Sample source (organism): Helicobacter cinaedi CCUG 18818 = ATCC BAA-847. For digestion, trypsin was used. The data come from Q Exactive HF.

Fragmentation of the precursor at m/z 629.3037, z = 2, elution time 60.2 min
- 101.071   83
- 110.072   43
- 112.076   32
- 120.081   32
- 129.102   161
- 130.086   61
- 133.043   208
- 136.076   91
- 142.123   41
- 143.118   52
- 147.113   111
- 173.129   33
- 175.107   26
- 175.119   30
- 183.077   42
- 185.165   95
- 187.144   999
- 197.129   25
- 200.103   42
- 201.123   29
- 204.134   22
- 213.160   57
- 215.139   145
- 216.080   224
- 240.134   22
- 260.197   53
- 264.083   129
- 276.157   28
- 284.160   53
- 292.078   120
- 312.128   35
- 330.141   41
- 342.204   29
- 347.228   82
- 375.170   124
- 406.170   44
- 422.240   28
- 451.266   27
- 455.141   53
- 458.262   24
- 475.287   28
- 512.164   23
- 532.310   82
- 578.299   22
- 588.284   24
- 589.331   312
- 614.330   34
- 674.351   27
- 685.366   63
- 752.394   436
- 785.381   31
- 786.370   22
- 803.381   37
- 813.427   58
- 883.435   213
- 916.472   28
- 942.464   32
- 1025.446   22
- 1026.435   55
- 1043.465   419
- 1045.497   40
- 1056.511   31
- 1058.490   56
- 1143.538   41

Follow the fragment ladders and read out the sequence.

The precursor has m/z 629.3037 and charge 2+, which gives a neutral mass of 1256.593 Da.

Starting from water plus a proton (19.018), the y series reads from the C-terminus:
y1 147.113: +128.095 = K
y2 260.197: +113.084 = L/I
y3 347.228: +87.031 = S
y4 475.287: +128.059 = Q
y5 532.310: +57.023 = G
y6 589.331: +57.021 = G
y7 752.394: +163.063 = Y
y8 883.435: +131.041 = M
y9 1043.465: +160.030 = C(+57.02)
Beyond the last y ion, up to the whole peptide (MH+): 214.14 = a gap (could be L/I + T, in either order)

b ladder, starting at 1.007 for a proton, read from the N-terminus:
b2 215.139: +214.132 = a gap (could be L/I + T, in either order)
b3 375.170: +160.031 = C(+57.02)

That gives <gap 214.132>C(+57.02)MYGGQSLK; these steps do not settle the rest. Leu and Ile weigh the same, so both are written L.

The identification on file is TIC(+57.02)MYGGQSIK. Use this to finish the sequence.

TI accounts for the 214.132 gap (calc. 214.132).
Calculated mass 1256.589 Da; observed 1256.593 Da.

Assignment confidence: 0.99
Explained peaks: 147.113 (y1), 260.197 (y2), 347.228 (y3), 475.287 (y4), 532.310 (y5), 589.331 (y6), 752.394 (y7), 883.435 (y8), 1043.465 (y9), 215.139 (b2), 375.170 (b3), 129.102 (y1-H2O), 130.086 (y1-NH3), 458.262 (y4-NH3), 1025.446 (y9-H2O), 1026.435 (y9-NH3), 197.129 (b2-H2O), 187.144 (a2), 264.083 (C(+57.02)M-CO internal), 292.078 (C(+57.02)M internal), 330.141 (GGQS internal), 406.170 (YGGQ internal), 455.141 (C(+57.02)MY internal), 512.164 (C(+57.02)MYG internal), 101.071 (imm. Q), 133.043 (imm. C(cam)), 136.076 (imm. Y)
Probable second peptide in the scan: LSNEQAYYLR/2 at m/z 628.82, with 175.119 (y1), 201.123 (b2), 451.266 (y3), 614.330 (y4), 685.366 (y5), 813.427 (y6), 942.464 (y7), 1056.511 (y8), 1143.538 (y9)